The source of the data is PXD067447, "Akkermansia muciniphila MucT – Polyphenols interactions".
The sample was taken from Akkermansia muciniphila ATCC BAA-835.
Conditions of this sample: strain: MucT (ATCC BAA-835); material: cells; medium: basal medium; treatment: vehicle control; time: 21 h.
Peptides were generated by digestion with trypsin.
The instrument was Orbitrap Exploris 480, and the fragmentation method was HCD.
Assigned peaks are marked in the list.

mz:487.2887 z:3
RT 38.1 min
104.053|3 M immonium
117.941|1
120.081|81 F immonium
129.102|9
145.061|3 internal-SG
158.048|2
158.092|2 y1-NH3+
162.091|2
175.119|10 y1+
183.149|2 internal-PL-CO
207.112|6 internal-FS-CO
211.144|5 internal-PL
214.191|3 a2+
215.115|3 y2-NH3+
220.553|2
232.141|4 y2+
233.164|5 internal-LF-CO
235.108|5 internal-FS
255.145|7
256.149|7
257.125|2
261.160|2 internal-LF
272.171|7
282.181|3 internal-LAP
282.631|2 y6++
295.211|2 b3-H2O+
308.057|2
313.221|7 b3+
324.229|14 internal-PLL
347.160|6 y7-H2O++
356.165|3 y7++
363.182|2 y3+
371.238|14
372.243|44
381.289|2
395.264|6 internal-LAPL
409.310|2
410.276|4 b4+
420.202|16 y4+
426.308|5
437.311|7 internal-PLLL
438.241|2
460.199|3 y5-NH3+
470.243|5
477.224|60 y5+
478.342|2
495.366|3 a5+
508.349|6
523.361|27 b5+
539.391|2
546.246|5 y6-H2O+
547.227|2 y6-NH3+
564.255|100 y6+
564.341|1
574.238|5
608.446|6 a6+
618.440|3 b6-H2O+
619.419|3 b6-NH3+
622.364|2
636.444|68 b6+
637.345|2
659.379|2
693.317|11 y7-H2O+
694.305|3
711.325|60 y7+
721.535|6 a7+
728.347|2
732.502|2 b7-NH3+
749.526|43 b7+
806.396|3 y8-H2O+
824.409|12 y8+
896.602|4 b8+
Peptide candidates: {"KLAPLLLFSGGMGR": "confident, 99%"}
Modified residues: none
Mass error: +4.2 ppm
Bonds covered: 11 of 13
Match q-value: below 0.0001
Source protein: DUF218 domain-containing protein (Amuc_1773, B2UMN5)
Taxon: Akkermansia muciniphila